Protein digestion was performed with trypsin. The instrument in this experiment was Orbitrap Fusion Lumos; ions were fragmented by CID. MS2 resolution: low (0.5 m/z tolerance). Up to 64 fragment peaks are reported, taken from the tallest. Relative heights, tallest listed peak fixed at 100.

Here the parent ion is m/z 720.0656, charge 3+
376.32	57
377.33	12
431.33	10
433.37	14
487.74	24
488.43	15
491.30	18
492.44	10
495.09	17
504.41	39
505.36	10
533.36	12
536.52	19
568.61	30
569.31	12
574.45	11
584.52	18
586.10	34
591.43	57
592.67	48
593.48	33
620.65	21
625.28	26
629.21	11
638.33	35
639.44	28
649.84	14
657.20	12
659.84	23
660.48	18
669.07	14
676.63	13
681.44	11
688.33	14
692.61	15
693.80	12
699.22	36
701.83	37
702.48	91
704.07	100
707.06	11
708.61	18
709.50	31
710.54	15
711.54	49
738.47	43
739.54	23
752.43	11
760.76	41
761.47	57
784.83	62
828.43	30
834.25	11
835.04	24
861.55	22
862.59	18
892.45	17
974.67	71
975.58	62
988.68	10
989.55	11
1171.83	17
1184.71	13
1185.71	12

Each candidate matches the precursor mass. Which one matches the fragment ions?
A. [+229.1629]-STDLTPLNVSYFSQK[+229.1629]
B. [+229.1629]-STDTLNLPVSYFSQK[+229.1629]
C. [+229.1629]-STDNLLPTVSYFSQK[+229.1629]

Answer: B

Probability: 99%
Labelled peaks: 376.32 -> y1, 504.41 -> y2, 591.43 -> y3, 738.47 -> y4, 988.68 -> y6, 1184.71 -> y8, 533.36 -> b3, 861.55 -> b6, 974.67 -> b7, 487.74 -> b7++, 536.52 -> b8++, 586.10 -> b9++, 784.83 -> b12++, 377.33 -> y1 13C, 739.54 -> y4 13C, 1185.71 -> y8 13C